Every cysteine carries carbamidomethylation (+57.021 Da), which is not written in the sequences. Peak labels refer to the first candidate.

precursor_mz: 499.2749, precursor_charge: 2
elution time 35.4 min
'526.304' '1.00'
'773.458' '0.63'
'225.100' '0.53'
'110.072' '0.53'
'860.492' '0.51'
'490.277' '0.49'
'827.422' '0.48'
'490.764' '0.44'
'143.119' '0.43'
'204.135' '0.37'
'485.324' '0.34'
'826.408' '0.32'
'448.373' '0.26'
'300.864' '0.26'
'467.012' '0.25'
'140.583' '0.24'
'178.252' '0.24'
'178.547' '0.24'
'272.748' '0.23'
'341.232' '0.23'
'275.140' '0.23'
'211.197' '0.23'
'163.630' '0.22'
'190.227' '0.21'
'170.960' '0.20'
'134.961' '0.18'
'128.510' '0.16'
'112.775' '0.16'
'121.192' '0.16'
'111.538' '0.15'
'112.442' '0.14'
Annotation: 773.458: y8, 225.100: b2, 110.072: imm. H, 860.492: y9, 490.277: p-H2O++, 490.764: p-NH3++, 204.135: y2
First choice: HSLAGSQLGK (probable, 90%)
Theoretical neutral mass: 996.5352 Da; Share of listed intensity explained: 35%; From protein: Phosphatidylinositol-binding clathrin assembly protein unc-11 (unc-11, Q9XZI6); Protein positions: 30-39; Observed mass: 996.535 Da; Residues whose order the peaks leave open: L3-L8, G9-K10

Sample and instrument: Origin (species): Caenorhabditis elegans. Sample details: material: whole body; genotype: wild type; treatment: Pseudomonas lurida MYb11; time: 12 h post L4 (young adult); medium: peptone-free medium plates. The proteins were cleaved with trypsin. Note that the data were acquired on Orbitrap Fusion Lumos with HCD fragmentation.